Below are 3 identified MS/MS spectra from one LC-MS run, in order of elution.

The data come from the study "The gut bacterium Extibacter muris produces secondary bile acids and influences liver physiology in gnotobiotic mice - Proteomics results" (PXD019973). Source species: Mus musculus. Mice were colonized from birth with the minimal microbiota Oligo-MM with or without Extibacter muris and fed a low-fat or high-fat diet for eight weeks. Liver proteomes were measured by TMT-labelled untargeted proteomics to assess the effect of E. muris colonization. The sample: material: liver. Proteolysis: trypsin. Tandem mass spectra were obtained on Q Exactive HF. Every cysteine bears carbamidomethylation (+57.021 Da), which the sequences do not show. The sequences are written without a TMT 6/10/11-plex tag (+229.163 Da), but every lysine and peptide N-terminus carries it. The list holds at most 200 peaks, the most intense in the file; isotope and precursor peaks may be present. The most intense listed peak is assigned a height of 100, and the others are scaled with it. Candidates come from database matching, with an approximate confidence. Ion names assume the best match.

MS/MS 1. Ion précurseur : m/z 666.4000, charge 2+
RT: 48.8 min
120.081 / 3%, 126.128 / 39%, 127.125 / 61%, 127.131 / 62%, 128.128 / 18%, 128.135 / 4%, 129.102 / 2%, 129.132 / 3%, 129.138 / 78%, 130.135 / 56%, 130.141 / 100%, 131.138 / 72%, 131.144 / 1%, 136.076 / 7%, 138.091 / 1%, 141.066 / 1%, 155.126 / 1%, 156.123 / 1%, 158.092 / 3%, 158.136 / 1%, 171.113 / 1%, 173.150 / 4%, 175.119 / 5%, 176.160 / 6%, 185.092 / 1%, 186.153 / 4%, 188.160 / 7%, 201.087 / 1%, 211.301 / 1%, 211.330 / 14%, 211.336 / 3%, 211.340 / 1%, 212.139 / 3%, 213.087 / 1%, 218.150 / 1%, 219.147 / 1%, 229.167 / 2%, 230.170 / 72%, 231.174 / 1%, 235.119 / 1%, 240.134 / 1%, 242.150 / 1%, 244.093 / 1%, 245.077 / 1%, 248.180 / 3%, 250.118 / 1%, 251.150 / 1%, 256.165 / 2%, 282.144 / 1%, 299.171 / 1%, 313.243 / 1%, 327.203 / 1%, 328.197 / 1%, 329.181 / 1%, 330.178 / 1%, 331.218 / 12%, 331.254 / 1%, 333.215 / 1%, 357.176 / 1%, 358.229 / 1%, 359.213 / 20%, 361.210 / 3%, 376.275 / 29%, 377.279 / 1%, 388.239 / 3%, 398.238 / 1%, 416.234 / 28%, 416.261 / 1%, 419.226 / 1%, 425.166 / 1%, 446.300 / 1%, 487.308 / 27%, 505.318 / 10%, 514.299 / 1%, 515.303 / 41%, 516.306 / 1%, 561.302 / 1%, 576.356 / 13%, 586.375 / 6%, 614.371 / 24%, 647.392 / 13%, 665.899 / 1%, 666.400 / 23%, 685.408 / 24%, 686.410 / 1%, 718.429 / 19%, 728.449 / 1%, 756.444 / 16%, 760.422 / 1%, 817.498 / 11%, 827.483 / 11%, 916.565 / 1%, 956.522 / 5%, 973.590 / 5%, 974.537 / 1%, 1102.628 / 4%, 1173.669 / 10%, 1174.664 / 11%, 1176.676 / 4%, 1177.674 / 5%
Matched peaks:
m/z 376.275: y1
m/z 505.318: y2
m/z 576.356: y3
m/z 647.392: y4
m/z 718.429: y5
m/z 817.498: y6
m/z 916.565: y7
m/z 973.590: y8
m/z 359.213: b1
m/z 416.234: b2
m/z 515.303: b3
m/z 614.371: b4
m/z 685.408: b5
m/z 756.444: b6
m/z 827.483: b7
m/z 956.522: b8
m/z 331.218: a1
m/z 388.239: a2
m/z 487.308: a3
m/z 586.375: a4
m/z 728.449: a6
m/z 666.400: prec²⁺
m/z 171.113: internal-VA
m/z 201.087: internal-AE
m/z 242.150: internal-VAA
m/z 256.165: internal-GVV
m/z 327.203: internal-GVVA
m/z 230.170: intact tag
m/z 126.128: tag reporter
m/z 127.125: tag reporter
m/z 127.131: tag reporter
m/z 128.128: tag reporter
m/z 128.135: tag reporter
m/z 129.132: tag reporter
m/z 129.138: tag reporter
m/z 130.135: tag reporter
m/z 130.141: tag reporter
m/z 131.138: tag reporter
m/z 131.144: tag reporter
m/z 231.174: intact tag M+1
m/z 377.279: y1 M+1
m/z 516.306: b3 M+1
m/z 686.410: b5 M+1
Proposed peptide: EGVVAAAEK - near certain
Calculated mass: 1330.7862 Da
Intensity explained: 87%

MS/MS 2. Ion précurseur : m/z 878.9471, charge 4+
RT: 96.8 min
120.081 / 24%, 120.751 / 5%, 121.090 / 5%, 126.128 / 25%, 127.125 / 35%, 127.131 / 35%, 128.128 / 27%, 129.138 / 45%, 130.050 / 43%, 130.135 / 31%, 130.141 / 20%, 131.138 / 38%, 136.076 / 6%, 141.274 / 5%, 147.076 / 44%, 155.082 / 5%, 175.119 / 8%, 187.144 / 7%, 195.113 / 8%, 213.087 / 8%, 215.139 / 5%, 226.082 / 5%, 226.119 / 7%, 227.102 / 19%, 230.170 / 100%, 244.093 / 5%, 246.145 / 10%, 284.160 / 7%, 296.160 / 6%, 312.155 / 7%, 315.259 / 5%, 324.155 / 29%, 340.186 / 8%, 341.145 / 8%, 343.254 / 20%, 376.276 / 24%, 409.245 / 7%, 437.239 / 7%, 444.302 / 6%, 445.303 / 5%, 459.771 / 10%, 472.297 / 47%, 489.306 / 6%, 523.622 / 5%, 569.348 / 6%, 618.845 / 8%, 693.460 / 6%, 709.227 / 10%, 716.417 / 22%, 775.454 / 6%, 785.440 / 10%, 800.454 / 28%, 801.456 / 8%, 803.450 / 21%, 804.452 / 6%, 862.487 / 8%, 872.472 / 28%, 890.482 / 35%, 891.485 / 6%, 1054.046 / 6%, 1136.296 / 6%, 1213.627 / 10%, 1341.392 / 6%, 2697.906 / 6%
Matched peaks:
m/z 147.076: y1
m/z 246.145: y2
m/z 343.254: b1
m/z 472.297: b2
m/z 569.348: b3
m/z 716.417: b4
m/z 803.450: b5
m/z 890.482: b6
m/z 1213.627: b9
m/z 785.440: b5-H2O
m/z 872.472: b6-H2O
m/z 315.259: a1
m/z 444.302: a2
m/z 775.454: a5
m/z 862.487: a6
m/z 195.113: internal-PP
m/z 213.087: internal-PD
m/z 226.119: internal-PQ
m/z 227.102: internal-EP
m/z 244.093: internal-QD
m/z 312.155: internal-PDV
m/z 324.155: internal-PPE
m/z 340.186: internal-PEL
m/z 341.145: internal-PQD
m/z 437.239: internal-PPEL
m/z 489.306: internal-MK
m/z 800.454: internal-PDVMK
m/z 120.081: imm(F)
m/z 230.170: intact tag
m/z 126.128: tag reporter
m/z 127.125: tag reporter
m/z 127.131: tag reporter
m/z 128.128: tag reporter
m/z 129.138: tag reporter
m/z 130.135: tag reporter
m/z 130.141: tag reporter
m/z 131.138: tag reporter
m/z 801.456: internal-PDVMK M+1
m/z 804.452: b5 M+1
m/z 891.485: b6 M+1
Proposed peptide: IEPFSSPPELPDVMKPQDSGGSANEQAVQ - very likely
Calculated mass: 3511.7547 Da
Intensity explained: 80%
Protein match: Elongin-B (Elob, P62869)

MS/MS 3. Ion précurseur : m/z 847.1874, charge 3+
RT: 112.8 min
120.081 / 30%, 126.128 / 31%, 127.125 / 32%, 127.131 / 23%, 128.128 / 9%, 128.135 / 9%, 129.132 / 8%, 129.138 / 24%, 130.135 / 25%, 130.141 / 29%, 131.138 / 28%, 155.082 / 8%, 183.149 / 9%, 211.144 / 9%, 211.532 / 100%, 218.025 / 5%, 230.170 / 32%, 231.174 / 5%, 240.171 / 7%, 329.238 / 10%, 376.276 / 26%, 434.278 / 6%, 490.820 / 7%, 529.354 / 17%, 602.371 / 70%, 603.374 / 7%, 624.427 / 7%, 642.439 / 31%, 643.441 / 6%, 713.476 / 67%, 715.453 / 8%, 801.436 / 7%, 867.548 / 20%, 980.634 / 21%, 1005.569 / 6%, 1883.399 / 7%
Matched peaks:
m/z 376.276: y1
m/z 602.371: y3
m/z 715.453: y4
m/z 329.238: b1
m/z 529.354: b3
m/z 642.439: b4
m/z 713.476: b5
m/z 867.548: b7
m/z 980.634: b8
m/z 624.427: b4-H2O
m/z 155.082: internal-PG
m/z 183.149: internal-PL-CO
m/z 211.144: internal-PL
m/z 120.081: imm(F)
m/z 230.170: intact tag
m/z 126.128: tag reporter
m/z 127.125: tag reporter
m/z 127.131: tag reporter
m/z 128.128: tag reporter
m/z 128.135: tag reporter
m/z 129.132: tag reporter
m/z 129.138: tag reporter
m/z 130.135: tag reporter
m/z 130.141: tag reporter
m/z 131.138: tag reporter
m/z 231.174: intact tag M+1
m/z 603.374: y3 M+1
m/z 643.441: b4 M+1
Proposed peptide: VVTIAPGLFATPLLTTLPEK - very likely
Calculated mass: 2538.5442 Da
Intensity explained: 81%
Protein match: 3-hydroxyacyl-CoA dehydrogenase type-2 (Hsd17b10, O08756)